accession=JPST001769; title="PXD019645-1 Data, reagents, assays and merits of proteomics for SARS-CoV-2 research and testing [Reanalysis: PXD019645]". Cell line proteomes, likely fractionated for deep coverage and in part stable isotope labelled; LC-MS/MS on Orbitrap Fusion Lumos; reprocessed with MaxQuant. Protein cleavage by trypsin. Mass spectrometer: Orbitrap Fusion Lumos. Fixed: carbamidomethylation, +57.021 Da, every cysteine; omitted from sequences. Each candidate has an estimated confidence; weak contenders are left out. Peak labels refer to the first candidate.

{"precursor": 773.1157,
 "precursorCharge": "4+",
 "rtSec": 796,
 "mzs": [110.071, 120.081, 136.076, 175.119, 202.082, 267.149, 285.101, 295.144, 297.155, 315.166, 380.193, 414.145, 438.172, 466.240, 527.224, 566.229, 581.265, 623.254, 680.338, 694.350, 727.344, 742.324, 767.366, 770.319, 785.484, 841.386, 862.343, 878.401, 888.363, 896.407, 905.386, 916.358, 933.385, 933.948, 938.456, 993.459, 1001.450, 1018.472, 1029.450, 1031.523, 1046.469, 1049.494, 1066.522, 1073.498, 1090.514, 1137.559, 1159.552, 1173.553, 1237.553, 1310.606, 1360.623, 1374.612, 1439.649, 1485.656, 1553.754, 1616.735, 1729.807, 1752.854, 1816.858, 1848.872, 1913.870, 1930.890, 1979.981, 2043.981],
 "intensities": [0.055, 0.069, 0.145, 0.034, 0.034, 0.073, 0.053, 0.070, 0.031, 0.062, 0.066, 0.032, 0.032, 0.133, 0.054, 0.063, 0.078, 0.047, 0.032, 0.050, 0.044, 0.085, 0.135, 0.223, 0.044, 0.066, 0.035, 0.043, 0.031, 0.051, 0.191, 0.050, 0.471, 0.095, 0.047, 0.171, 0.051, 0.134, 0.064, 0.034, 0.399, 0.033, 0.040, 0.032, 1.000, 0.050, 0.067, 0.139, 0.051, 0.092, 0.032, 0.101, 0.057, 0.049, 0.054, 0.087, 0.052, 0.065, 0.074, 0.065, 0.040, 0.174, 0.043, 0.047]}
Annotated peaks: 175.12: y1 +R; 466.24: y3 +QY; 581.27: y4 +D; 680.34: y5 +V; 767.37: y6 +S; 896.41: y7 +E; 993.46: y8 +P; 1090.51: y9 +P; 1237.55: y10 +M[+15.9949]; 1374.61: y11 +H; 1616.74: y13 +IE; 1729.81: y14 +I; 1816.86: y15 +S; 1930.89: y16 +N; 2043.98: y17 +L; 438.17: b4; 566.23: b5 +Q; 623.25: b6 +G; 770.32: b7 +F; 933.39: b8 +Y; 1046.47: b9 +L; 1159.55: b10 +L; 1360.62: b12 +NS; 878.40: y7-18; 1073.50: y9-17; 1173.55: y10-64; 1310.61: y11-64; 1439.65: y12-64; 1485.66: y12-18; 1752.85: y15-64; 1913.87: y16-17; 1979.98: y17-64; 916.36: b8-17; 1029.45: b9-17; 742.32: a7; 905.39: a8; 1018.47: a9; 202.08: internal NS; 285.10: internal HM[+15.9949]; 297.16: internal LNS-18; 315.17: internal LNS; 380.19: internal IEH; 414.15: internal EHM[+15.9949]; 527.22: internal IEHM[+15.9949]; 110.07: immonium H; 120.08: immonium F; 136.08: immonium Y
Proposed peptides:
  ANDHQGFYLLNSIIEHM[+15.9949]PPESVDQYR	0.99
Precursor mass error: -0.4 ppm
Backbone bonds with an ion: 20 of 25
Observed mass: 3088.434 Da